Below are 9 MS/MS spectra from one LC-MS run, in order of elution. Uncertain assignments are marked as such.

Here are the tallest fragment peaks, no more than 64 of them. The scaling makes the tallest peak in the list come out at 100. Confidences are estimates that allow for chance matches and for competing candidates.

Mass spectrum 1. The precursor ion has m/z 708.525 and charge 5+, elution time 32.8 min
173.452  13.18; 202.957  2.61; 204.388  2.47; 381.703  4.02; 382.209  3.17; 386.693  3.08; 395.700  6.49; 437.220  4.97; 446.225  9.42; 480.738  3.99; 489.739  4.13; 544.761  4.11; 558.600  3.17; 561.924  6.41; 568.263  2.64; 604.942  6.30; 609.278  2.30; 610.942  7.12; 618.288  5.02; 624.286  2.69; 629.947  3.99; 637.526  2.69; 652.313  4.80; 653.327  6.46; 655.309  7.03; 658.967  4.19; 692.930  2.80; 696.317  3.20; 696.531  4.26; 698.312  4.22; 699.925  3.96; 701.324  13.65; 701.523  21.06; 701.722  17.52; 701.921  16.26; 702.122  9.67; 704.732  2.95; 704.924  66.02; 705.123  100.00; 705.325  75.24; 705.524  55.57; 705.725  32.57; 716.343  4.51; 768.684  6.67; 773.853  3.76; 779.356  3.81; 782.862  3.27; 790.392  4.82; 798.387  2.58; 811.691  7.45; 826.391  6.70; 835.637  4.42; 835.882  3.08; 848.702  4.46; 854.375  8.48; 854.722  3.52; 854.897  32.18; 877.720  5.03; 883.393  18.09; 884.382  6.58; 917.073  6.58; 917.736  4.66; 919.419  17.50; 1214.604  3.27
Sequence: EAARPQHTSQEGQGSHEGGYQGNRPQGGYQGNR, 90%
Chemical formula: C143H216N54O53
Matched intensity: 72%
Peak assignments:
173.452  13.18 unknown; 202.957  2.61 unknown; 204.388  2.47 unknown; 381.703  4.02 unknown; 382.209  3.17 unknown; 386.693  3.08 b7-18^2+; 395.700  6.49 b7^2+; 437.220  4.97 b8-18^2+; 446.225  9.42 b8^2+; 480.738  3.99 b9-18^2+; 489.739  4.13 b9^2+; 544.761  4.11 b10-18^2+; 558.600  3.17 unknown; 561.924  6.41 unknown; 568.263  2.64 unknown; 604.942  6.30 unknown; 609.278  2.30 b11-18^2+; 610.942  7.12 b17^3+; 618.288  5.02 b11^2+; 624.286  2.69 unknown; 629.947  3.99 b18^3+; 637.526  2.69 unknown; 652.313  4.80 y12^2+; 653.327  6.46 b6; 655.309  7.03 unknown; 658.967  4.19 y18^3+; 692.930  2.80 unknown; 696.317  3.20 unknown; 696.531  4.26 unknown; 698.312  4.22 unknown; 699.925  3.96 unknown; 701.324  13.65 unknown; 701.523  21.06 unknown; 701.722  17.52 unknown; 701.921  16.26 unknown; 702.122  9.67 unknown; 704.732  2.95 unknown; 704.924  66.02 prec-18^5+; 705.123  100.00 prec-17^5+; 705.325  75.24 prec-17^5+ isotope; 705.524  55.57 prec-17^5+ 2nd isotope; 705.725  32.57 prec-17^5+ 3rd isotope; 716.343  4.51 y13^2+; 768.684  6.67 y22^3+; 773.853  3.76 b15-18^2+; 779.356  3.81 unknown; 782.862  3.27 b15^2+; 790.392  4.82 b7; 798.387  2.58 unknown; 811.691  7.45 y23^3+; 826.391  6.70 y15^2+; 835.637  4.42 unknown; 835.882  3.08 unknown; 848.702  4.46 unknown; 854.375  8.48 y24^3+; 854.722  3.52 unknown; 854.897  32.18 y16^2+; 877.720  5.03 unknown; 883.393  18.09 y25^3+; 884.382  6.58 unknown; 917.073  6.58 y26^3+; 917.736  4.66 unknown; 919.419  17.50 y17^2+; 1214.604  3.27 unknown

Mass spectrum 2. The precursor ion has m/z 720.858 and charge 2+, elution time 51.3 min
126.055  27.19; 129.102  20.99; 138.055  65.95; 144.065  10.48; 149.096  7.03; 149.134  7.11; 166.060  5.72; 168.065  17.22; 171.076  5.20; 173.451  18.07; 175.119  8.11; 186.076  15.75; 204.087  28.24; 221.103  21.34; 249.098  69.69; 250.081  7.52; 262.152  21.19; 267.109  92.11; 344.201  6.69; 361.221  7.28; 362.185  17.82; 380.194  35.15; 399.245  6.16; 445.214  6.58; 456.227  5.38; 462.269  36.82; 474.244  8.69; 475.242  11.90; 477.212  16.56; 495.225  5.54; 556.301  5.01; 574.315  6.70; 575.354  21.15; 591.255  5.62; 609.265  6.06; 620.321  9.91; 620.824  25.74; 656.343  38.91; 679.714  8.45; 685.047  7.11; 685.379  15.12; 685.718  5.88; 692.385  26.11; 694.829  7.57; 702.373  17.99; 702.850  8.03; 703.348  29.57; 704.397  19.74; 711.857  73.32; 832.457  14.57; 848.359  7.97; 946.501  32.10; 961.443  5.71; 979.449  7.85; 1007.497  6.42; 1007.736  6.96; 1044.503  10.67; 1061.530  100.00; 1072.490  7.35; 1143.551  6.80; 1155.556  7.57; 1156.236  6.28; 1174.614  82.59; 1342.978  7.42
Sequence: EHIDNQEITVSR, 99%
Chemical formula: C59H97N19O23
Matched intensity: 58%
Peak assignments:
126.055  27.19 unknown; 129.102  20.99 unknown; 138.055  65.95 unknown; 144.065  10.48 unknown; 149.096  7.03 unknown; 149.134  7.11 unknown; 166.060  5.72 unknown; 168.065  17.22 unknown; 171.076  5.20 unknown; 173.451  18.07 unknown; 175.119  8.11 y1; 186.076  15.75 unknown; 204.087  28.24 unknown; 221.103  21.34 unknown; 249.098  69.69 b2-18; 250.081  7.52 unknown; 262.152  21.19 y2; 267.109  92.11 b2; 344.201  6.69 unknown; 361.221  7.28 y3; 362.185  17.82 b3-18; 380.194  35.15 b3; 399.245  6.16 unknown; 445.214  6.58 unknown; 456.227  5.38 unknown; 462.269  36.82 y4; 474.244  8.69 unknown; 475.242  11.90 unknown; 477.212  16.56 b4-18; 495.225  5.54 b4; 556.301  5.01 unknown; 574.315  6.70 unknown; 575.354  21.15 y5; 591.255  5.62 b5-18; 609.265  6.06 b5; 620.321  9.91 unknown; 620.824  25.74 unknown; 656.343  38.91 y11^2+; 679.714  8.45 unknown; 685.047  7.11 unknown; 685.379  15.12 unknown; 685.718  5.88 unknown; 692.385  26.11 unknown; 694.829  7.57 unknown; 702.373  17.99 unknown; 702.850  8.03 unknown; 703.348  29.57 unknown; 704.397  19.74 y6; 711.857  73.32 prec-18^2+; 832.457  14.57 y7; 848.359  7.97 b7-18; 946.501  32.10 y8; 961.443  5.71 b8-18; 979.449  7.85 b8; 1007.497  6.42 unknown; 1007.736  6.96 unknown; 1044.503  10.67 y9-17; 1061.530  100.00 y9; 1072.490  7.35 unknown; 1143.551  6.80 unknown; 1155.556  7.57 unknown; 1156.236  6.28 unknown; 1174.614  82.59 y10; 1342.978  7.42 unknown

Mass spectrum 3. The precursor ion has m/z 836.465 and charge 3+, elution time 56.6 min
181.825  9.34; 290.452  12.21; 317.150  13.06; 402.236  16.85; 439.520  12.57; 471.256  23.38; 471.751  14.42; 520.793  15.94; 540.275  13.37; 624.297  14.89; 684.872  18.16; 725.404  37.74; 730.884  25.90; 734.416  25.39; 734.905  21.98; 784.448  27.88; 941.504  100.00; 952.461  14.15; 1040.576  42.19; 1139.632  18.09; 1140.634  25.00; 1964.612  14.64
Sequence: KVEAVKGEQAVQTVVPENAKPASK, 90%
Chemical formula: C109H187N31O36
Matched intensity: 65%
Peak assignments:
181.825  9.34 unknown; 290.452  12.21 unknown; 317.150  13.06 unknown; 402.236  16.85 y4; 439.520  12.57 unknown; 471.256  23.38 y9^2+; 471.751  14.42 unknown; 520.793  15.94 b10^2+; 540.275  13.37 int PENAK; 624.297  14.89 unknown; 684.872  18.16 b13^2+; 725.404  37.74 b14-18^2+; 730.884  25.90 unknown; 734.416  25.39 b14^2+; 734.905  21.98 unknown; 784.448  27.88 unknown; 941.504  100.00 y9; 952.461  14.15 unknown; 1040.576  42.19 b10; 1139.632  18.09 b11; 1140.634  25.00 y22^2+; 1964.612  14.64 unknown

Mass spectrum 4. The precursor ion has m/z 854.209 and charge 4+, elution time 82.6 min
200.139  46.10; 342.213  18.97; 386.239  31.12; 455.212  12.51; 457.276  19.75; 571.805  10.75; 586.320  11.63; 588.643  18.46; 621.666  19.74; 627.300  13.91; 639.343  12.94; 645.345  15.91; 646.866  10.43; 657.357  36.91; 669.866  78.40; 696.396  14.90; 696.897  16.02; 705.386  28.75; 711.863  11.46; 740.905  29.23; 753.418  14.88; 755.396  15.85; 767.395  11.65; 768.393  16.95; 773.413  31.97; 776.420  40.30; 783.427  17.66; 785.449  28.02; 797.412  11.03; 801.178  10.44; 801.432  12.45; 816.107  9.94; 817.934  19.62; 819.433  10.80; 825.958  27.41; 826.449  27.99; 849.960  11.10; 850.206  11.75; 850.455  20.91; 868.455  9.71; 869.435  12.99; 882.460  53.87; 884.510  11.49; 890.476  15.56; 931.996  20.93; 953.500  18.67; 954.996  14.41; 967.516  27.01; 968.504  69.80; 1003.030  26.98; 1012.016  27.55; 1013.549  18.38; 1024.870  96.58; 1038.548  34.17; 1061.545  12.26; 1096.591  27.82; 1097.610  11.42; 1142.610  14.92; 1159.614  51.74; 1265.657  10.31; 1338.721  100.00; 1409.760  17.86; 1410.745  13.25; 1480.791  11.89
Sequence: AAAKPAEETVKPVVNEEVAAAPVEEVKAEAPAAK, 99%
Chemical formula: C150H249N39O51
Matched intensity: 88%
Peak assignments:
200.139  46.10 y2-18; 342.213  18.97 b4; 386.239  31.12 y4; 455.212  12.51 int PVEE; 457.276  19.75 y5; 571.805  10.75 y11^2+; 586.320  11.63 y6; 588.643  18.46 b17^3+; 621.666  19.74 b18^3+; 627.300  13.91 int PAEETV; 639.343  12.94 b7; 645.345  15.91 b19^3+; 646.866  10.43 b13^2+; 657.357  36.91 y7; 669.866  78.40 y13^2+; 696.396  14.90 b14^2+; 696.897  16.02 b14^2+ isotope; 705.386  28.75 y14^2+; 711.863  11.46 unknown; 740.905  29.23 y15^2+; 753.418  14.88 b15^2+; 755.396  15.85 unknown; 767.395  11.65 unknown; 768.393  16.95 b8; 773.413  31.97 y23^3+; 776.420  40.30 y16^2+; 783.427  17.66 unknown; 785.449  28.02 y8; 797.412  11.03 unknown; 801.178  10.44 unknown; 801.432  12.45 unknown; 816.107  9.94 y24^3+; 817.934  19.62 b16^2+; 819.433  10.80 unknown; 825.958  27.41 y17^2+; 826.449  27.99 unknown; 849.960  11.10 prec-17^4+; 850.206  11.75 prec-17^4+ isotope; 850.455  20.91 prec-17^4+ 2nd isotope; 868.455  9.71 unknown; 869.435  12.99 b9; 882.460  53.87 b17^2+; 884.510  11.49 y9; 890.476  15.56 y18^2+; 931.996  20.93 b18^2+; 953.500  18.67 unknown; 954.996  14.41 y19^2+; 967.516  27.01 b19^2+; 968.504  69.80 b10; 1003.030  26.98 b20^2+; 1012.016  27.55 y20^2+; 1013.549  18.38 y10; 1024.870  96.58 y30^3+; 1038.548  34.17 b21^2+; 1061.545  12.26 y21^2+; 1096.591  27.82 b11; 1097.610  11.42 unknown; 1142.610  14.92 y11; 1159.614  51.74 y23^2+; 1265.657  10.31 b25^2+; 1338.721  100.00 y13; 1409.760  17.86 y14; 1410.745  13.25 unknown; 1480.791  11.89 y15

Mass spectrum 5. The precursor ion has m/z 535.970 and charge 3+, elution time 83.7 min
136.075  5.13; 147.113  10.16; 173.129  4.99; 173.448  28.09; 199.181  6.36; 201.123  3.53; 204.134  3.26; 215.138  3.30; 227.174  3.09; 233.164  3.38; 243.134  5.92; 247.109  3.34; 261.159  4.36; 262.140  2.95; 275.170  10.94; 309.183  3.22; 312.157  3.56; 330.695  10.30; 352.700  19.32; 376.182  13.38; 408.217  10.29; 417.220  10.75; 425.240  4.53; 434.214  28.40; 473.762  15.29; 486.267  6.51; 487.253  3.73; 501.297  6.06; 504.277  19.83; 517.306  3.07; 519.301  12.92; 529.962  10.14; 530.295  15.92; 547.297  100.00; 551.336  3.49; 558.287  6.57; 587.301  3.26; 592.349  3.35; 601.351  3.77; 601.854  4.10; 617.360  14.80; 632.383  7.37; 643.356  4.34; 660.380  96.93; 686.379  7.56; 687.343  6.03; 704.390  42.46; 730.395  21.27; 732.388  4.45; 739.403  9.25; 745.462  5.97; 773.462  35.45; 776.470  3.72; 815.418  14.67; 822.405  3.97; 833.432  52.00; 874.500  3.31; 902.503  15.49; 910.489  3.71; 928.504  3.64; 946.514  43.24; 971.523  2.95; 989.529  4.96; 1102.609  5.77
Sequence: RYNLLLESLKNDK, 99%
Chemical formula: C71H120N20O22
Matched intensity: 84%
Peak assignments:
136.075  5.13 immonium Y; 147.113  10.16 y1; 173.129  4.99 int SL-28; 173.448  28.09 unknown; 199.181  6.36 int LL-28; 201.123  3.53 int SL; 204.134  3.26 unknown; 215.138  3.30 int LE-28; 227.174  3.09 int LL; 233.164  3.38 unknown; 243.134  5.92 int LE; 247.109  3.34 unknown; 261.159  4.36 unknown; 262.140  2.95 y2; 275.170  10.94 unknown; 309.183  3.22 y5^2+; 312.157  3.56 unknown; 330.695  10.30 b5^2+; 352.700  19.32 y6^2+; 376.182  13.38 y3; 408.217  10.29 y7-18^2+; 417.220  10.75 y7^2+; 425.240  4.53 unknown; 434.214  28.40 b3; 473.762  15.29 y8^2+; 486.267  6.51 y4-18; 487.253  3.73 y4-17; 501.297  6.06 unknown; 504.277  19.83 y4; 517.306  3.07 unknown; 519.301  12.92 a4; 529.962  10.14 prec-18^3+; 530.295  15.92 prec-17^3+; 547.297  100.00 b4; 551.336  3.49 unknown; 558.287  6.57 unknown; 587.301  3.26 unknown; 592.349  3.35 unknown; 601.351  3.77 unknown; 601.854  4.10 unknown; 617.360  14.80 y5; 632.383  7.37 a5; 643.356  4.34 b5-17; 660.380  96.93 b5; 686.379  7.56 y6-18; 687.343  6.03 unknown; 704.390  42.46 y6; 730.395  21.27 b12^2+; 732.388  4.45 unknown; 739.403  9.25 unknown; 745.462  5.97 unknown; 773.462  35.45 b6; 776.470  3.72 unknown; 815.418  14.67 y7-18; 822.405  3.97 unknown; 833.432  52.00 y7; 874.500  3.31 unknown; 902.503  15.49 b7; 910.489  3.71 unknown; 928.504  3.64 y8-18; 946.514  43.24 y8; 971.523  2.95 b8-18; 989.529  4.96 b8; 1102.609  5.77 b9

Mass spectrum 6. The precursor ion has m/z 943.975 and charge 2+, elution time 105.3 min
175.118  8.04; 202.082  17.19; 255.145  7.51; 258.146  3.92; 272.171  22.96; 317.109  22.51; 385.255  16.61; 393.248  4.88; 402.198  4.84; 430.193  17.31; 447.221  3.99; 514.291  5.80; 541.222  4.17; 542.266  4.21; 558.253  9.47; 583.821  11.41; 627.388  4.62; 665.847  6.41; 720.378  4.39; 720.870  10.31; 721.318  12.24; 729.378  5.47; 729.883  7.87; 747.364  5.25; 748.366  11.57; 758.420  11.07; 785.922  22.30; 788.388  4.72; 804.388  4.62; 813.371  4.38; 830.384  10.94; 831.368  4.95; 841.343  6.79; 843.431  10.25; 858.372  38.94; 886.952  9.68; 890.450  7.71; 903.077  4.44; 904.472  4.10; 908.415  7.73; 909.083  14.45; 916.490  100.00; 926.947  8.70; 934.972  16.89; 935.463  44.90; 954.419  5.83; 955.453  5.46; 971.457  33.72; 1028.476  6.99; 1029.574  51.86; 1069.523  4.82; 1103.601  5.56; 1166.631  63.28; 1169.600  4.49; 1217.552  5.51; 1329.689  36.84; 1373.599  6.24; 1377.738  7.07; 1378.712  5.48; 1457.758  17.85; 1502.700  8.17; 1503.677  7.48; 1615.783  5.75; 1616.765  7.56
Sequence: NSDIQYHIGTMIEIPR, 99%
Chemical formula: C82H131N23O26S
Matched intensity: 79%
Peak assignments:
175.118  8.04 y1; 202.082  17.19 b2; 255.145  7.51 y2-17; 258.146  3.92 unknown; 272.171  22.96 y2; 317.109  22.51 b3; 385.255  16.61 y3; 393.248  4.88 unknown; 402.198  4.84 a4; 430.193  17.31 b4; 447.221  3.99 unknown; 514.291  5.80 y4; 541.222  4.17 b5-17; 542.266  4.21 unknown; 558.253  9.47 b5; 583.821  11.41 y10^2+; 627.388  4.62 y5; 665.847  6.41 unknown; 720.378  4.39 y12-18^2+; 720.870  10.31 y12-17^2+; 721.318  12.24 b6; 729.378  5.47 y12^2+; 729.883  7.87 y12^2+ isotope; 747.364  5.25 unknown; 748.366  11.57 unknown; 758.420  11.07 y6; 785.922  22.30 y13^2+; 788.388  4.72 unknown; 804.388  4.62 unknown; 813.371  4.38 unknown; 830.384  10.94 unknown; 831.368  4.95 unknown; 841.343  6.79 b7-17; 843.431  10.25 y14^2+; 858.372  38.94 b7; 886.952  9.68 y15^2+; 890.450  7.71 unknown; 903.077  4.44 unknown; 904.472  4.10 unknown; 908.415  7.73 unknown; 909.083  14.45 unknown; 916.490  100.00 y8; 926.947  8.70 unknown; 934.972  16.89 prec-18^2+; 935.463  44.90 prec-17^2+; 954.419  5.83 b8-17; 955.453  5.46 unknown; 971.457  33.72 b8; 1028.476  6.99 b9; 1029.574  51.86 y9; 1069.523  4.82 unknown; 1103.601  5.56 unknown; 1166.631  63.28 y10; 1169.600  4.49 unknown; 1217.552  5.51 unknown; 1329.689  36.84 y11; 1373.599  6.24 unknown; 1377.738  7.07 unknown; 1378.712  5.48 unknown; 1457.758  17.85 y12; 1502.700  8.17 b13; 1503.677  7.48 unknown; 1615.783  5.75 b14; 1616.765  7.56 unknown

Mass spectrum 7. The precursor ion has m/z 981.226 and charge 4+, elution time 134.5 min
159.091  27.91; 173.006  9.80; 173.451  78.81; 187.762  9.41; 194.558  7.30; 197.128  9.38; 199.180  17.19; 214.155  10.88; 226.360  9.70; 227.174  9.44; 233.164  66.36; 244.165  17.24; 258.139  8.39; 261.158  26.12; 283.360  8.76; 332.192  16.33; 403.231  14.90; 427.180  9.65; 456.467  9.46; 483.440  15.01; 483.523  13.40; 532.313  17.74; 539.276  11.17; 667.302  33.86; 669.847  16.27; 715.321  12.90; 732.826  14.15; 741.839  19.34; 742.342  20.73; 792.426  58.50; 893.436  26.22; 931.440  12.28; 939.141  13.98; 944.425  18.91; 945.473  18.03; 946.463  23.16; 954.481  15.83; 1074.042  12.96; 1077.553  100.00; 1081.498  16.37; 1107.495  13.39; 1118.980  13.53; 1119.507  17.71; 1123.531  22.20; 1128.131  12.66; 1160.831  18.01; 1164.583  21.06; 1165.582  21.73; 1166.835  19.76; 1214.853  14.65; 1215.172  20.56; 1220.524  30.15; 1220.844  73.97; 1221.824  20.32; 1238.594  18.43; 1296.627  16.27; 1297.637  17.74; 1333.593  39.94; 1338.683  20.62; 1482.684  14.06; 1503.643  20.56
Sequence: LITQLFGDRMYIANATGC[+58.0055]SSIWGNSSPSTPYTVNAK, 60%
Peak assignments:
159.091  27.91 immonium W; 173.006  9.80 unknown; 173.451  78.81 unknown; 187.762  9.41 unknown; 194.558  7.30 unknown; 197.128  9.38 unknown; 199.180  17.19 a2; 214.155  10.88 unknown; 226.360  9.70 unknown; 227.174  9.44 b2; 233.164  66.36 unknown; 244.165  17.24 unknown; 258.139  8.39 unknown; 261.158  26.12 unknown; 283.360  8.76 unknown; 332.192  16.33 y3; 403.231  14.90 unknown; 427.180  9.65 unknown; 456.467  9.46 unknown; 483.440  15.01 unknown; 483.523  13.40 unknown; 532.313  17.74 y5; 539.276  11.17 y10^2+; 667.302  33.86 unknown; 669.847  16.27 b11^2+; 715.321  12.90 unknown; 732.826  14.15 unknown; 741.839  19.34 unknown; 742.342  20.73 unknown; 792.426  58.50 y7; 893.436  26.22 unknown; 931.440  12.28 unknown; 939.141  13.98 unknown; 944.425  18.91 unknown; 945.473  18.03 unknown; 946.463  23.16 unknown; 954.481  15.83 unknown; 1074.042  12.96 unknown; 1077.553  100.00 y10; 1081.498  16.37 unknown; 1107.495  13.39 unknown; 1118.980  13.53 unknown; 1119.507  17.71 unknown; 1123.531  22.20 unknown; 1128.131  12.66 unknown; 1160.831  18.01 unknown; 1164.583  21.06 y11; 1165.582  21.73 y11 isotope; 1166.835  19.76 unknown; 1214.853  14.65 unknown; 1215.172  20.56 unknown; 1220.524  30.15 unknown; 1220.844  73.97 unknown; 1221.824  20.32 unknown; 1238.594  18.43 unknown; 1296.627  16.27 unknown; 1297.637  17.74 unknown; 1333.593  39.94 unknown; 1338.683  20.62 b11; 1482.684  14.06 unknown; 1503.643  20.56 unknown

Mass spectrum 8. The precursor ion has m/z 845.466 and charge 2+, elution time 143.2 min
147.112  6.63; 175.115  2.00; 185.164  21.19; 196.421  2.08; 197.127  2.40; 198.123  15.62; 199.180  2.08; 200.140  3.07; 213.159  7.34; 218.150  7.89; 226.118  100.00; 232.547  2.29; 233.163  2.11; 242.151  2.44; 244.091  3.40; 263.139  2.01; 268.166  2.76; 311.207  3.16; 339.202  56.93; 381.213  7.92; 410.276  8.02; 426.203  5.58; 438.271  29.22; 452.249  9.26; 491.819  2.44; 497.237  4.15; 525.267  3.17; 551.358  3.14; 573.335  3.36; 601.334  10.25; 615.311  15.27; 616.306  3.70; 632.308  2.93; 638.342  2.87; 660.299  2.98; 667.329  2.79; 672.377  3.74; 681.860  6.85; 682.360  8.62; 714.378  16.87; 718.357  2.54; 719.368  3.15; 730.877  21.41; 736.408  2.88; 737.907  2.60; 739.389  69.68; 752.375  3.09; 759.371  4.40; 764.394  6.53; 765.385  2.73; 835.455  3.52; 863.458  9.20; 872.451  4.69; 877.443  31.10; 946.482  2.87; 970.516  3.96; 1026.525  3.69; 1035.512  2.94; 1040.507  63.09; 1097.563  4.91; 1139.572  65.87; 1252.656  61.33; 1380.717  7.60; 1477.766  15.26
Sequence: LVPQIVYYVYAYAK, 99%
Chemical formula: C85H124N16O20
Matched intensity: 85%
Peak assignments:
147.112  6.63 y1; 175.115  2.00 unknown; 185.164  21.19 a2; 196.421  2.08 unknown; 197.127  2.40 int VP; 198.123  15.62 int PQ-28; 199.180  2.08 unknown; 200.140  3.07 y2-18; 213.159  7.34 b2; 218.150  7.89 y2; 226.118  100.00 int PQ; 232.547  2.29 unknown; 233.163  2.11 unknown; 242.151  2.44 int QI; 244.091  3.40 unknown; 263.139  2.01 int VY; 268.166  2.76 unknown; 311.207  3.16 unknown; 339.202  56.93 int PQI; 381.213  7.92 y3; 410.276  8.02 a4; 426.203  5.58 int VYY; 438.271  29.22 b4; 452.249  9.26 y4; 491.819  2.44 unknown; 497.237  4.15 int YVYA; 525.267  3.17 int VYYV; 551.358  3.14 b5; 573.335  3.36 unknown; 601.334  10.25 int PQIVY; 615.311  15.27 y5; 616.306  3.70 unknown; 632.308  2.93 unknown; 638.342  2.87 unknown; 660.299  2.98 unknown; 667.329  2.79 unknown; 672.377  3.74 unknown; 681.860  6.85 unknown; 682.360  8.62 unknown; 714.378  16.87 y6; 718.357  2.54 unknown; 719.368  3.15 unknown; 730.877  21.41 y12-17^2+; 736.408  2.88 unknown; 737.907  2.60 unknown; 739.389  69.68 y12^2+; 752.375  3.09 unknown; 759.371  4.40 unknown; 764.394  6.53 int PQIVYY; 765.385  2.73 unknown; 835.455  3.52 unknown; 863.458  9.20 unknown; 872.451  4.69 unknown; 877.443  31.10 y7; 946.482  2.87 unknown; 970.516  3.96 unknown; 1026.525  3.69 unknown; 1035.512  2.94 unknown; 1040.507  63.09 y8; 1097.563  4.91 unknown; 1139.572  65.87 y9; 1252.656  61.33 y10; 1380.717  7.60 y11; 1477.766  15.26 y12

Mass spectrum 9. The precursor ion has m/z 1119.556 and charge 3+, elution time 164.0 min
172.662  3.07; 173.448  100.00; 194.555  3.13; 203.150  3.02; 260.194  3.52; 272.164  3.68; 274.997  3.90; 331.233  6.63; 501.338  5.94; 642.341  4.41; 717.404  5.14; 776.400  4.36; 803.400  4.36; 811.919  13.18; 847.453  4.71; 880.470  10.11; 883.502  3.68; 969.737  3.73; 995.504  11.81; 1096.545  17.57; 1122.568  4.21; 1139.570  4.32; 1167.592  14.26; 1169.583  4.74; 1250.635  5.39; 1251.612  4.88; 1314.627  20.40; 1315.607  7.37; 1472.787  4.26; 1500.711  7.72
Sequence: GLTSASGVDVLTHALEAYASVM(ox)ATDYTDGLALK, 90%
Chemical formula: C146H234N36O52S
Matched intensity: 42%
Peak assignments:
172.662  3.07 unknown; 173.448  100.00 unknown; 194.555  3.13 unknown; 203.150  3.02 unknown; 260.194  3.52 y2; 272.164  3.68 b3; 274.997  3.90 unknown; 331.233  6.63 y3; 501.338  5.94 y5; 642.341  4.41 unknown; 717.404  5.14 y7; 776.400  4.36 b16^2+; 803.400  4.36 unknown; 811.919  13.18 b17^2+; 847.453  4.71 unknown; 880.470  10.11 y8; 883.502  3.68 unknown; 969.737  3.73 unknown; 995.504  11.81 y9; 1096.545  17.57 y10; 1122.568  4.21 unknown; 1139.570  4.32 unknown; 1167.592  14.26 y11; 1169.583  4.74 unknown; 1250.635  5.39 unknown; 1251.612  4.88 unknown; 1314.627  20.40 y12; 1315.607  7.37 unknown; 1472.787  4.26 unknown; 1500.711  7.72 y14

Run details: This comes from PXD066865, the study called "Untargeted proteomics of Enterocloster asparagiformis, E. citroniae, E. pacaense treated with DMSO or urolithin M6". Sample conditions: material: cell lysate; treatment: vehicle (DMSO); time: 4 h. The sample was digested using trypsin. The spectra were recorded on Orbitrap Fusion.